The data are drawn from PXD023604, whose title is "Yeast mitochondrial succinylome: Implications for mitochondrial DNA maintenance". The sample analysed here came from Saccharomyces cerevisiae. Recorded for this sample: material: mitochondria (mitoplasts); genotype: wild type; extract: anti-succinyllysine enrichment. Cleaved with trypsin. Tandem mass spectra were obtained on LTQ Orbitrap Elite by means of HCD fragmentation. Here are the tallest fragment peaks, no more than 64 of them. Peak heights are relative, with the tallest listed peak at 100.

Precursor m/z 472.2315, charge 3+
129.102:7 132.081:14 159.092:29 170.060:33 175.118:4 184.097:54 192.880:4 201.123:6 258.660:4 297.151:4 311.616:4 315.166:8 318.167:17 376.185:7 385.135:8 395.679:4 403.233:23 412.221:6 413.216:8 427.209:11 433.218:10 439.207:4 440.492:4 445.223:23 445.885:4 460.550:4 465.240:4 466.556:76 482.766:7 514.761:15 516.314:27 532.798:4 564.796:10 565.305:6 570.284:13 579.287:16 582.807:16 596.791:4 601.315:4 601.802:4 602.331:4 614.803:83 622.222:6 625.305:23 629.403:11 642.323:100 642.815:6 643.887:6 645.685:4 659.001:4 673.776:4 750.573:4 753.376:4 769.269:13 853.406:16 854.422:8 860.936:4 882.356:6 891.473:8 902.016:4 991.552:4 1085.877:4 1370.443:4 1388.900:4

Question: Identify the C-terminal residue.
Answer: That is arginine (R).

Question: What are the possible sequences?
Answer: WAEHDM[Oxidation]IIK[Succinyl]R
Match probability: 0.99

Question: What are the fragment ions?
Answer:
ion	m/z
immonium W	159.092
y1	175.118
y3++	258.660
y2	403.233
parent-NH3+++	466.556
y7-CH4SO++	482.766
y7++	514.761
y3	516.314
y8-H2O++	570.284
y8++	579.287
y9-CH4SO++	582.807
y9++	614.803
y4	629.403
y6	891.473

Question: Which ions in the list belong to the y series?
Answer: y1, y2, y3, y4, y6, y7, y8 and y9.